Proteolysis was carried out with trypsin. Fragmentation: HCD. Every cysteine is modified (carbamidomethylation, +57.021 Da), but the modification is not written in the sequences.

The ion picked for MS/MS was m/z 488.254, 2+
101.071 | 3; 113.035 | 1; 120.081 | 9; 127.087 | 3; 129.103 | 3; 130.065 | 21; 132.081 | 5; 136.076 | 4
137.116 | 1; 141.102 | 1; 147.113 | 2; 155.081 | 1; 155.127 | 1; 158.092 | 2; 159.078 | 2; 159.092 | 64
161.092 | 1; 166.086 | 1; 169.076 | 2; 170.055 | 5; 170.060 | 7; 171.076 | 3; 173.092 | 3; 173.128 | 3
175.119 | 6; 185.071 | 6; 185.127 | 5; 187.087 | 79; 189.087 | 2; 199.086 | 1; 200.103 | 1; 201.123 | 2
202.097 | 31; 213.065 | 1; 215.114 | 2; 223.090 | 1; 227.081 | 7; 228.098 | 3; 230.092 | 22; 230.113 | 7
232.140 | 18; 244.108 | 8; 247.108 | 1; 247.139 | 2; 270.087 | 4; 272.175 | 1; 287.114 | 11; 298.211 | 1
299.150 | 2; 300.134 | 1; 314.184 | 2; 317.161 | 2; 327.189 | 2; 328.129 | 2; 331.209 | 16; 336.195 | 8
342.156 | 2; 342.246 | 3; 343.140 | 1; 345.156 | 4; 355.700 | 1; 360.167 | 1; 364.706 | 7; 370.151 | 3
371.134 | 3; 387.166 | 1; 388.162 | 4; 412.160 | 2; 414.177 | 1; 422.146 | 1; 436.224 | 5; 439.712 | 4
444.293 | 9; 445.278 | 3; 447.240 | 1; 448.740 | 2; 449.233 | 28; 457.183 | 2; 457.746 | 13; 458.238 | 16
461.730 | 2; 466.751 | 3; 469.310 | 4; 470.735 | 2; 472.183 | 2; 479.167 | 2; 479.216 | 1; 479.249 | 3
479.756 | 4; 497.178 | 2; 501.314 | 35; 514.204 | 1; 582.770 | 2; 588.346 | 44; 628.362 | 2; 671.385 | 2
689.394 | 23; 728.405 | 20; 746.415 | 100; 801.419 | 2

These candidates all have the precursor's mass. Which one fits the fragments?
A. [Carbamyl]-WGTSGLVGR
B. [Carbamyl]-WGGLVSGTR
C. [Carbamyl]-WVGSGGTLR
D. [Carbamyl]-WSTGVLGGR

A, peptide [Carbamyl]-WGTSGLVGR.

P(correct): 0.99
Peak labels:
158.09 → y1-NH3
159.08 → internal GT
159.09 → immonium W
161.09 → internal TS-CO
171.08 → internal TS-H2O
175.12 → y1
189.09 → internal TS
202.10 → a1
215.11 → y2-NH3
230.09 → b1
232.14 → y2
287.11 → b2
314.18 → y3-NH3
331.21 → y3
336.20 → y7-H2O(2+)
360.17 → a3
364.71 → y8-H2O(2+)
370.15 → b3-H2O
388.16 → b3
444.29 → y4
457.18 → b4-H2O
479.25 → parent-H2O(2+)
501.31 → y5
514.20 → b5-H2O
588.35 → y6
671.39 → y7-H2O
689.39 → y7
728.41 → y8-H2O
746.42 → y8